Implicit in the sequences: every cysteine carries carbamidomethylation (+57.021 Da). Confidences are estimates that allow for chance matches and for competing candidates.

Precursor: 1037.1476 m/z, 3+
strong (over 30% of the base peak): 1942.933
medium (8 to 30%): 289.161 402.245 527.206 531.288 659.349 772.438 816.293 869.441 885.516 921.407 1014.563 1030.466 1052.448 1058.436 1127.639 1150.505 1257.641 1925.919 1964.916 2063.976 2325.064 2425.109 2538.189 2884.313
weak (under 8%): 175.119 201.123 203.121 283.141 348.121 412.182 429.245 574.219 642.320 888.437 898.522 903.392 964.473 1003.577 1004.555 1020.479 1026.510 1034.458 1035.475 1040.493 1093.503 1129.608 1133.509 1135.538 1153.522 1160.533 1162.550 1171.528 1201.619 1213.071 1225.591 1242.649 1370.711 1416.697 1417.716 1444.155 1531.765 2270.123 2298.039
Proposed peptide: VMSEMLTEM(+15.99)VPGQEDSSDLELLQELNR (prob. 95%)
Mods: oxidation on M9; Theoretical neutral mass: 3108.4301 Da; Precursor error: -2.9 ppm; Backbone bonds with an ion: 12 of 26; From protein: TOM1-like protein 2 (TOM1L2, Q6ZVM7); Position in protein: 237-263; Precursor neutral mass: 3108.421 Da; Order taken from the database: V1-E8, M9-V10, P11-E14, D15-D18
Fragment assignments: y1 175.119; y2 289.161; y3 402.245; y4 531.288; y5 659.349; y6 772.438; y7 885.516; y8 1014.563; y9 1127.639; y13 1531.765; y17 1942.933; b8 921.407; y5-17 642.320; y17-17 1925.919; b8-18 903.392; a2 203.121; internal PGQ 283.141; internal MSE 348.121; internal PGQE 412.182; internal PGQED 527.206

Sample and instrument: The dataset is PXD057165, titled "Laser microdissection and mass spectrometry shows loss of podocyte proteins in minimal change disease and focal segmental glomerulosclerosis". In terms of species, the sample is from Homo sapiens. The sample: material: kidney glomeruli (laser-microdissected, FFPE biopsy); clinical group: membranous nephropathy. Digested with trypsin. Mass spectrometer: Q Exactive.